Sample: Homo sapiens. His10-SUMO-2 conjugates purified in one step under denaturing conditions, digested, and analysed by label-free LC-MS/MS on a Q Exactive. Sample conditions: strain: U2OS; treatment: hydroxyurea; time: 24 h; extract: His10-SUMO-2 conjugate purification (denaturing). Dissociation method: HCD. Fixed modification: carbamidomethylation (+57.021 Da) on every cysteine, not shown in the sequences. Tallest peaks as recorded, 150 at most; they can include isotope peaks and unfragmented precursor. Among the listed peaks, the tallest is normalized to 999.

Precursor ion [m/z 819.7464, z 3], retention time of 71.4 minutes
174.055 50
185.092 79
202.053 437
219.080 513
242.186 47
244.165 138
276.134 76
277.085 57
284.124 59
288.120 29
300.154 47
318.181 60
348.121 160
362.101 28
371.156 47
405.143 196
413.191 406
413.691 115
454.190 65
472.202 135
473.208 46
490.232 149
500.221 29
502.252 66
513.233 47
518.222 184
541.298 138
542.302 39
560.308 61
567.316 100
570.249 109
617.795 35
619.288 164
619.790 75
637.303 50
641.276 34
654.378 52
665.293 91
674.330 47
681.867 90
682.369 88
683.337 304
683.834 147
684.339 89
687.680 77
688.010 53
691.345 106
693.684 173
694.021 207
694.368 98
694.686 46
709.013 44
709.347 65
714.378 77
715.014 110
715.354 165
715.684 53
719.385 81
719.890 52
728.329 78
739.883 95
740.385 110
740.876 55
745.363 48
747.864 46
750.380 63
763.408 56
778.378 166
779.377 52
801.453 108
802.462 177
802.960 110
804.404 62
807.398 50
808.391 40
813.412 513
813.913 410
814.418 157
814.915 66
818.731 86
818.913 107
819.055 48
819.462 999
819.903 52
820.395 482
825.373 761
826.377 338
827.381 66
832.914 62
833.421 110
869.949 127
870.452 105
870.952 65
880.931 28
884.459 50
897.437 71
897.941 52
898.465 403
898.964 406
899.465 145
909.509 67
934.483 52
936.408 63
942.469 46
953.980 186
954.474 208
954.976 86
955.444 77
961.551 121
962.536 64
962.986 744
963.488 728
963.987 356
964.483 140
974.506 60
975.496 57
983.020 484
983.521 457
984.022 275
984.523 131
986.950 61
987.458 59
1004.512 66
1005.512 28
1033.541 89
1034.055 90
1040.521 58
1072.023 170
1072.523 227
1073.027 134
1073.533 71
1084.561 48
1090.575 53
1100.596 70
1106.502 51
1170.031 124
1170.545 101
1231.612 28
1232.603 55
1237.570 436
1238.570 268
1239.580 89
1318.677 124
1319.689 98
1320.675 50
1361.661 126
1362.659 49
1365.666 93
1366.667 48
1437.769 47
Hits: {"WKAM(+15.99)EGIFIKPSVEPSAGHDEL": "high, 99%"}
Formula: C111H169N27O34S | Theoretical neutral mass: 2456.2046 Da | Precursor error: +5.2 ppm | Matched intensity: 52% | Cleavages seen: 11 of 21 | Protein match: Stromal cell-derived factor 2-like protein 1 (SDF2L1, Q9HCN8) | Location: 200-221 | Residues whose order the peaks leave open: W1-K2, A3-M4, P11-E14, P15-A17, H19-L22
Ions assigned:
  825.373 y8
  962.986 y18++
  963.488 y18++ isotope
  219.080 int(AM(+15.99))
  813.412 y15++
  1237.570 y12
  813.913 y15++ isotope
  413.191 y8++
  898.964 y17++ isotope
  898.465 y17++
  963.987 y18++ 2nd isotope
  826.377 y8 isotope
  683.337 y13++
  1238.570 y12 isotope
  1072.523 y20++ isotope
  954.474 y18-H2O++ isotope
  405.143 int(AM(+15.99)EG)
  953.980 y18-H2O++
  1072.023 y20++
  715.354 y20+++ isotope
  619.288 y12++
  348.121 int(AM(+15.99)E)
  814.418 y15++ 2nd isotope
  683.834 y13++ isotope
  899.465 y17++ 2nd isotope
  964.483 y18++ 3rd isotope
  1073.027 y20++ 2nd isotope
  869.949 y16++
  413.691 y8++ isotope
  715.014 y20+++
  740.385 y14++ isotope
  570.249 y5
  870.452 y16++ isotope
  739.883 y14++
  1365.666 y13
  1239.580 y12 2nd isotope
  684.339 y13++ 2nd isotope
  954.976 y18-H2O++ 2nd isotope
  185.092 int(PS)
  619.790 y12++ isotope
  1073.533 y20++ 3rd isotope
  814.915 y15++ 3rd isotope
  827.381 y8 2nd isotope
  870.952 y16++ 2nd isotope
  936.408 y9-H2O
  804.404 y15-H2O++
  318.181 int(GIF)
  277.085 int(M(+15.99)E)
  715.684 y20+++ 2nd isotope
  1366.667 y13 isotope
  513.233 y4
  300.154 int(EGI)
  242.186 int(IK)
  674.330 y13-H2O++